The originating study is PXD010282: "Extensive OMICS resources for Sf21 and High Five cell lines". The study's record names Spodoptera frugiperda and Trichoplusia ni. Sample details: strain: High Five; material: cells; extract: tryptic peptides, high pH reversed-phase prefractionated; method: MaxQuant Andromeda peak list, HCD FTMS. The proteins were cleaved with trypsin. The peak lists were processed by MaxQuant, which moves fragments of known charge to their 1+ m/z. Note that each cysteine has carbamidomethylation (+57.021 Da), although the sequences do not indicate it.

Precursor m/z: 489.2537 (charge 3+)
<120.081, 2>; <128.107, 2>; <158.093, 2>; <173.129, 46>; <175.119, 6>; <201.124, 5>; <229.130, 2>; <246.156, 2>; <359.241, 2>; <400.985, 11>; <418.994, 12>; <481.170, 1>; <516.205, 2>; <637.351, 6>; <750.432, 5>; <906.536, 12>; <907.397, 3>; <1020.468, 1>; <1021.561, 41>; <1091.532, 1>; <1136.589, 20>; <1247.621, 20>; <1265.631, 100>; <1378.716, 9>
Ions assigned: y1 +R at 175.119, y2 +A at 246.156, y3 +I at 359.241, y5 +FM at 637.351, y6 +L at 750.432, y7 +R at 906.536, y8 +D at 1021.561, y9 +D at 1136.589, y10 +E at 1265.631, y11 +L at 1378.716, b2 +SL at 201.124, y1-NH3 at 158.093, y2-NH3 at 229.130, y10-H2O at 1247.621, a2 at 173.129, int EDDR at 516.205, imm F at 120.081
Rank 1: SLEDDRLFMIAR
Assignment confidence: 99%
Chemical formula: C63H104N18O20S
Backbone bonds with an ion: 10 of 11
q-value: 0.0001